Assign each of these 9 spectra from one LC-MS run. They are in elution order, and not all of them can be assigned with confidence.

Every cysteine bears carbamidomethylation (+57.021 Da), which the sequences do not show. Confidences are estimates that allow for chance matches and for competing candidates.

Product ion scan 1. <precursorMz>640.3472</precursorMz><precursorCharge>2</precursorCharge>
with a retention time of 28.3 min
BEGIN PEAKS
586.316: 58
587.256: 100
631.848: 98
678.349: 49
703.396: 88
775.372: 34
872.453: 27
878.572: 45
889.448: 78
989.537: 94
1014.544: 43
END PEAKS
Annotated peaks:
y6: 703.396
y8: 889.448
b6: 678.349
y8-NH3: 872.453
b7-NH3: 775.372
Best hit: YKVGETNVLEK (90%)
Formula: C57H94N14O19; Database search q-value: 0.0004; Protein's organism: Flavobacterium johnsoniae; Precursor neutral mass: 1278.680 Da; Order not fixed by the main ion series: Y1-V3, G4-E5, N7-K11

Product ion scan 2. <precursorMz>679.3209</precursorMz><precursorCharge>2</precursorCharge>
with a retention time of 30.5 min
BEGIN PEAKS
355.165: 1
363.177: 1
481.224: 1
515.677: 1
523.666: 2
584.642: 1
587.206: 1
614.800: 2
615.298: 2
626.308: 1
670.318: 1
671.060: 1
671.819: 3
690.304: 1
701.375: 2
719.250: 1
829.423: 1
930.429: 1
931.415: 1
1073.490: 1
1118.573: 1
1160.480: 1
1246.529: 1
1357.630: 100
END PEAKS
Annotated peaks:
y3: 363.177
y10++: 614.800
prec-H2O++: 670.318
prec: 1357.630
y10++ M+1: 615.298
Best hit: ERFFASQEGMR (60%)
Precursor neutral mass: 1356.627 Da

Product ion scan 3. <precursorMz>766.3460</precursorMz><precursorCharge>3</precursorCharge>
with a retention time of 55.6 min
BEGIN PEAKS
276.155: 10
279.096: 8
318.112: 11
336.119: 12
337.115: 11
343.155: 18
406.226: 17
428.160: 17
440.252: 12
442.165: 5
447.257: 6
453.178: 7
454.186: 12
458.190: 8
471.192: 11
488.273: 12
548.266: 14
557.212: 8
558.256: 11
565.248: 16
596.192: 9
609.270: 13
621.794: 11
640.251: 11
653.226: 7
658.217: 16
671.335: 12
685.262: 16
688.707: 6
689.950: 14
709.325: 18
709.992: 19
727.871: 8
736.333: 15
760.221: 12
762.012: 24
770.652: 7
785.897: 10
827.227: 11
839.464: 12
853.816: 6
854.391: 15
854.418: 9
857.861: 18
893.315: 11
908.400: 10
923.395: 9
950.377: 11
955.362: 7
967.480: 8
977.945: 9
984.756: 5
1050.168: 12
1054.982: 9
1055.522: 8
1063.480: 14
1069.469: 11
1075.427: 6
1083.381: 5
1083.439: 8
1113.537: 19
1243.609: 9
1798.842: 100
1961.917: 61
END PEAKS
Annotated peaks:
y7: 854.391
y8: 967.480
y11++: 621.794
y12++: 671.335
y13++: 727.871
y16: 1798.842
y17: 1961.917
b3: 336.119
b3-H2O: 318.112
b5-H2O: 596.192
Best hit: GDYYDNDIVSTSIYDESGKR (90%)
Formula: C98H145N25O39; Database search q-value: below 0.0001; Protein's organism: Flavobacterium johnsoniae; Precursor neutral mass: 2296.016 Da; Order not fixed by the main ion series: G1-Y3, D5-D7, S10-S12, Y14-R20

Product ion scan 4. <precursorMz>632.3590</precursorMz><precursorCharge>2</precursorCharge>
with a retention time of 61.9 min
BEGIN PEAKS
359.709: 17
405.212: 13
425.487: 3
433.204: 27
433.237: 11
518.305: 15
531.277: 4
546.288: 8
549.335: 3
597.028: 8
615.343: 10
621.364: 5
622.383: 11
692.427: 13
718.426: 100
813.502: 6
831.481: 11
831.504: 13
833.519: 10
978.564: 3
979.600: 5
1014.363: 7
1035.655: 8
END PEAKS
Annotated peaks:
y6: 621.364
y7: 718.426
y7++: 359.709
y8: 831.504
y9: 978.564
y10++: 518.305
b4: 433.204
b5: 546.288
y4-NH3: 405.212
Best hit: DLGFIPAKAGFK (90%)
Formula: C61H94N14O15; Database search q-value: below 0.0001; Precursor neutral mass: 1262.703 Da; Order not fixed by the main ion series: D1-L2, A7-K12

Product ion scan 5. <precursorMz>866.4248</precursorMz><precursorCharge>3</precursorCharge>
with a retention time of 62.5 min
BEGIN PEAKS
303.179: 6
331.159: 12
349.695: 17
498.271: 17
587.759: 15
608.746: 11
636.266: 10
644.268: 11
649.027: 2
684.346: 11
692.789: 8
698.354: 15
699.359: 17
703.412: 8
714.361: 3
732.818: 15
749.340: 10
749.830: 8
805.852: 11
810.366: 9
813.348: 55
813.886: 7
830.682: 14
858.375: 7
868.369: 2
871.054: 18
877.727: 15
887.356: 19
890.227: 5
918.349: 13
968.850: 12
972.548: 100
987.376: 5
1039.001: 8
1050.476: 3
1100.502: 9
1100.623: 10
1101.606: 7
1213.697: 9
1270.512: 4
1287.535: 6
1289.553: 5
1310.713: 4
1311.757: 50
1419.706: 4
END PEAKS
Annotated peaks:
y6: 703.412
y9: 972.548
y10: 1100.623
y11: 1213.697
b11: 1287.535
b11++: 644.268
b12++: 692.789
b13++: 749.340
b14++: 813.348
b11-NH3: 1270.512
a3: 303.179
Best hit: RSSSFYEDNSNPLQPTATISNLR (60%)
Precursor neutral mass: 2596.253 Da

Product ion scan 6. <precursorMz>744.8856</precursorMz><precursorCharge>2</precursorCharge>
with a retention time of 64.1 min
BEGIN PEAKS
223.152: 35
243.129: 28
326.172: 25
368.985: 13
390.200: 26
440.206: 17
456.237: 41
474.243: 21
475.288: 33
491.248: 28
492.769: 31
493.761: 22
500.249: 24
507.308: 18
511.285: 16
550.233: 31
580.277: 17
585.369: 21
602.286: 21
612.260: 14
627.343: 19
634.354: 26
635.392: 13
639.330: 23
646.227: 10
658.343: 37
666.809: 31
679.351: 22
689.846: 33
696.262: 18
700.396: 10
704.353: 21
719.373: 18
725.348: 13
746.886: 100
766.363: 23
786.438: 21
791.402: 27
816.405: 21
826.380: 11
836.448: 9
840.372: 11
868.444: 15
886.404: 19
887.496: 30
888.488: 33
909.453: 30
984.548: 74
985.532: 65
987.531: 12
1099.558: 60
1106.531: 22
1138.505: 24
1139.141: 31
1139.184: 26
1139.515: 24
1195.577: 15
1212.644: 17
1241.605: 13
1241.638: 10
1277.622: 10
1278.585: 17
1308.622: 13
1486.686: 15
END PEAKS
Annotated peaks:
y5: 585.369
y7: 786.438
y8: 887.496
y9: 984.548
y9++: 492.769
y10: 1099.558
y11: 1212.644
b3: 390.200
b5: 602.286
b8-H2O: 886.404
internal-IDP: 326.172
Best hit: FEIDPTSNPDIIK (99%)
Formula: C67H105N15O23; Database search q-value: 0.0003; Protein's organism: Flavobacterium johnsoniae; Precursor neutral mass: 1487.757 Da; Order not fixed by the main ion series: F1-E2, S7-N8, P9-K13

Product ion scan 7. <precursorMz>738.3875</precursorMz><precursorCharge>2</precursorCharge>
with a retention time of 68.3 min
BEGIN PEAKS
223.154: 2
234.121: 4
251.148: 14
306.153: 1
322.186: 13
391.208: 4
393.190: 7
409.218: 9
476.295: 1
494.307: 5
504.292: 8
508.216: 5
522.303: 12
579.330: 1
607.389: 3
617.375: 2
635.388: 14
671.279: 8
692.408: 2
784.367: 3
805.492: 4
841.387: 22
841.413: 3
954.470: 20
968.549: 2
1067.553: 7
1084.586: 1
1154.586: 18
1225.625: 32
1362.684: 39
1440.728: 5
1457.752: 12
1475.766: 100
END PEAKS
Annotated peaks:
y3: 393.190
y4: 508.216
y5: 671.279
y6: 784.367
y7: 841.387
y8: 954.470
y9: 1067.553
y10: 1154.586
y11: 1225.625
y12: 1362.684
b2: 251.148
b3: 322.186
b4: 409.218
b5: 522.303
b6: 635.388
b7: 692.408
b8: 805.492
b9: 968.549
b4-H2O: 391.208
b5-H2O: 504.292
b6-H2O: 617.375
a2: 223.154
a5: 494.307
a6: 607.389
prec: 1475.766
Best hit: IHASILGLYDSMR (99%)
Formula: C65H106N18O19S; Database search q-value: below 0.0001; Precursor neutral mass: 1474.760 Da; Order not fixed by the main ion series: S11-R13

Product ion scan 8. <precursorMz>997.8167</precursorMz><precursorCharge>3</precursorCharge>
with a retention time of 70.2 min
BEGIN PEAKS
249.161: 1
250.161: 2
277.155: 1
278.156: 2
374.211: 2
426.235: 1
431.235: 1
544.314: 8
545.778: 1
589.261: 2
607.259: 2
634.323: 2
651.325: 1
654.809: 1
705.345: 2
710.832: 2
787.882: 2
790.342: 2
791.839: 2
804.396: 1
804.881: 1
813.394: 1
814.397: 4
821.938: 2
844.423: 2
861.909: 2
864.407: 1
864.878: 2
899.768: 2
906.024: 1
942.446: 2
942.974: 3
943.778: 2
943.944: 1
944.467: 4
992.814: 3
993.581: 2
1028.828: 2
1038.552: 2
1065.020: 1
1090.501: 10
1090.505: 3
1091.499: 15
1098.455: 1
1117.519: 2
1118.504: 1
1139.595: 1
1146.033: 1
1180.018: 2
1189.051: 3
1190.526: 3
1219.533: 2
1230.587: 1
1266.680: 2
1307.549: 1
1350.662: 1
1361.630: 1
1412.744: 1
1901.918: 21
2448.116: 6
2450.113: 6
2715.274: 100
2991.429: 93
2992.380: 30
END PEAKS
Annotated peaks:
y9: 864.407
y11: 1090.501
y12: 1219.533
y15++: 790.342
y23++: 1189.051
y24: 2448.116
y27: 2715.274
b2: 277.155
b3: 374.211
b4: 431.235
b5: 544.314
b14: 1412.744
b18: 1901.918
y23-H2O++: 1180.018
b18-H2O++: 942.446
b21-NH3++: 1091.499
a2: 249.161
prec: 2991.429
internal-PGLAS: 426.235
Best hit: YLPGLASGQIHGAFCLSEPEAGSDATSQK (90%)
Formula: C129H199N35O45S; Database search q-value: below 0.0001; Precursor neutral mass: 2990.428 Da; Order not fixed by the main ion series: Y1-L2, S7-F14, C15-S17, P19-E20, A21-K29

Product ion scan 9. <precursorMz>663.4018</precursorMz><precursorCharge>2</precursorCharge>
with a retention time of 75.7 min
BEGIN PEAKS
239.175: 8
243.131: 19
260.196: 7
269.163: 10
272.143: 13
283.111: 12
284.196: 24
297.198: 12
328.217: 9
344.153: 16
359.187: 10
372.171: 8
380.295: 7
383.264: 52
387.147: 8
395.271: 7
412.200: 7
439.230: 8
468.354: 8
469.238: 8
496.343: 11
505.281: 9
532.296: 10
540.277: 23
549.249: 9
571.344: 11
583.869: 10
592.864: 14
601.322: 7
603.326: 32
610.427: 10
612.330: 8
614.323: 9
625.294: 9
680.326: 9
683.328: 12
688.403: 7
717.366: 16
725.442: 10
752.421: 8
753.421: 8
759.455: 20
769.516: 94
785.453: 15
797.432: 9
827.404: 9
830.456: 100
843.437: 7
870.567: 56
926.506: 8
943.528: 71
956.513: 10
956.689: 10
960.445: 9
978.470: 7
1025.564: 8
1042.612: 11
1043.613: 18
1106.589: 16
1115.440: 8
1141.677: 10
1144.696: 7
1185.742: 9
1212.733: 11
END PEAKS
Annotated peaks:
y5: 603.326
y6: 717.366
y6++: 359.187
y7: 830.456
y8: 943.528
y9: 1042.612
y10: 1141.677
y10++: 571.344
y11: 1212.733
b3: 284.196
b4: 383.264
b5: 496.343
y8-NH3: 926.506
y9-NH3: 1025.564
a5: 468.354
Best hit: IAVVILNWNGVK (99%)
Formula: C63H104N16O15; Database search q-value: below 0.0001; Precursor neutral mass: 1324.789 Da; Order not fixed by the main ion series: W8-K12

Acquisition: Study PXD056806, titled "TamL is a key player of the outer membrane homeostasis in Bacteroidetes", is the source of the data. Sample species: Flavobacterium johnsoniae. Experimental condition: medium: CYE medium. Peptides were generated by digestion with trypsin. Instrument = timsTOF Pro.